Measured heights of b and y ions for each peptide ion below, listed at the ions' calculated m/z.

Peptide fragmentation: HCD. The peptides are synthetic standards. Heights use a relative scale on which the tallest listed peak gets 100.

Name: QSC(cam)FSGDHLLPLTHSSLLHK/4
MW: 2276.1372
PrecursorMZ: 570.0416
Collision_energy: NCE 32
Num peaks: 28
147.113 51 y1
216.098 14 b2
284.172 34 y2
342.706 1 y6++
376.129 2 b3
378.221 2 y10+++
397.256 7 y3
411.235 42 y7++
461.759 18 y8++
499.296 18 y13+++
518.301 2 y9++
556.646 29 y15+++
566.827 83 y10++
585.656 100 y16+++
597.372 26 y5
634.679 74 y17+++
679.911 11 y12++
684.404 75 y6
688.023 24 y18+++
711.018 9 b19+++
717.034 9 y19+++
748.441 7 y13++
821.463 27 y7
834.465 3 y15++
877.981 8 y16++
922.510 16 y8
951.515 3 y17++
1132.647 13 y10

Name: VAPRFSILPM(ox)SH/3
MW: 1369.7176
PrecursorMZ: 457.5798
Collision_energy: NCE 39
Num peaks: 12
156.077 100 y1
171.113 24 b2
243.109 65 y2
244.102 12 y4++
390.144 11 y3
424.267 4 b4
487.197 36 y4
571.335 4 b5
600.281 2 y5
600.813 2 y10++
658.367 18 b6
771.451 12 b7

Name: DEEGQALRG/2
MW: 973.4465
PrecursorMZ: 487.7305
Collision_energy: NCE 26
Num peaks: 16
232.140 23 y2
245.077 99 b2
272.664 1 y5++
345.224 23 y3
365.696 5 y7++
374.119 22 b3
416.262 48 y4
430.217 2 y8++
431.141 4 b4
450.215 3 b8++
544.320 18 y5
559.199 3 b5
601.342 100 y6
630.237 3 b6
730.384 88 y7
743.321 1 b7

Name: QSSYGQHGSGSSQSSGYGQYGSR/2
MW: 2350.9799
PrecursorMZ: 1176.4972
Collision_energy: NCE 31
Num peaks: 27
175.119 22 y1
216.098 8 b2
262.151 8 y2
303.130 7 b3
319.172 28 y3
482.236 29 y4
523.215 8 b5
610.294 7 y5
667.316 43 y6
788.332 26 b7
830.379 13 y7
851.364 60 y17++
887.401 32 y8
943.904 29 y19++
974.433 31 y9
1025.436 28 y20++
1061.465 44 y10
1068.952 27 y21++
1112.468 11 y22++
1189.523 20 y11
1276.555 24 y12
1363.587 14 y13
1420.609 29 y14
1507.641 30 y15
1564.662 100 y16
1701.721 40 y17
1886.801 14 y19

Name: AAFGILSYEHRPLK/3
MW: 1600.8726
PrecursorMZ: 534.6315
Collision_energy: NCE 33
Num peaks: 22
143.081 31 b2
147.113 5 y1
260.197 1 y2
290.150 4 b3
325.708 4 y5++
347.171 7 b4
357.250 16 y3
390.230 3 y6++
460.255 1 b5
471.761 11 y7++
513.351 11 y4
515.277 41 y8++
571.819 71 y9++
628.362 24 y10++
650.410 21 y5
656.872 100 y11++
730.406 68 y12++
765.925 11 y13++
779.452 11 y6
942.516 11 y7
1029.548 22 y8
1142.632 8 y9

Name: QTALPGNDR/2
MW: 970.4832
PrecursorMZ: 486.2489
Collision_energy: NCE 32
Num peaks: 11
175.119 10 y1
230.114 8 b2
279.635 14 y5++
301.151 4 b3
336.177 1 y6++
404.189 4 y3
461.210 7 y4
558.263 100 y5
671.347 11 y6
742.384 26 y7
843.432 5 y8

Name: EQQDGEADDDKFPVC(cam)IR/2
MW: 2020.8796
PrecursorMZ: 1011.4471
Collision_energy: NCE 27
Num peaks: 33
175.119 10 y1
258.108 9 b2
288.203 4 y2
386.167 4 b3
448.234 15 y3
501.194 7 b4
547.302 2 y4
558.215 2 b5
644.355 100 y5
668.322 4 y11++
687.258 6 b6
758.295 4 b7
761.354 32 y13++
791.423 31 y6
818.867 9 y14++
873.322 5 b8
882.896 17 y15++
919.518 20 y7
946.926 7 y16++
988.349 5 b9
1034.545 22 y8
1103.376 4 b10
1149.572 17 y9
1231.471 5 b11
1264.599 13 y10
1335.636 22 y11
1378.539 22 b12
1464.679 4 y12
1521.700 14 y13
1574.661 3 b14
1636.727 7 y14
1764.786 2 y15
1847.775 2 b16

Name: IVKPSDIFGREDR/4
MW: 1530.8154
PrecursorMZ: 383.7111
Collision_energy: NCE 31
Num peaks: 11
175.119 13 y1
290.146 7 y2
316.659 3 y5++
390.193 12 y6++
397.863 6 y10+++
440.562 5 y11+++
446.735 16 y7++
504.249 4 y8++
547.765 10 y9++
596.291 100 y10++
660.339 1 y11++

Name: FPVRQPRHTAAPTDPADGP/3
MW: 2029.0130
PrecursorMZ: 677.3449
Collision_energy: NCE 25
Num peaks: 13
116.071 25 y1
173.092 35 y2
288.119 10 y3
456.209 14 y5
595.831 3 b10++
631.349 16 b11++
730.399 6 b13++
769.336 2 y8
787.913 100 b14++
836.439 3 b15++
871.958 44 b16++
929.471 65 b17++
957.982 38 b18++